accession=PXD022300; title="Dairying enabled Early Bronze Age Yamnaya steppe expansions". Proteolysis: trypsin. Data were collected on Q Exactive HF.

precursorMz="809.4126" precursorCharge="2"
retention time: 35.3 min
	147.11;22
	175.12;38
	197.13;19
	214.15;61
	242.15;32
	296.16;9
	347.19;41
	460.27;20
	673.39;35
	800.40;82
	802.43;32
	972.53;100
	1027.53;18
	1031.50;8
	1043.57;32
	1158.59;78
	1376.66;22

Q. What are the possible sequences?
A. QIAM[Oxidation]N[Deamidated]AGLEGGVIAEK
ID confidence: confident, 99%
Alternatives: nothing close

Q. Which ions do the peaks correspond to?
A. 972.53 y10 | 800.40 parent-H2O^2 | 1158.59 y12 | 214.15 a2 | 347.19 y3 | 673.39 y7 | 242.15 b2 | 1043.57 y11 | 802.43 y8 | 147.11 y1 | 1376.66 y14 | 460.27 y4 | 296.16 b3-NH3

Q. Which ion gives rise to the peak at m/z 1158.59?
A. m/z 1158.59 = y12; the last 12 residues (NAGLEGGVIAEK), charge 1+.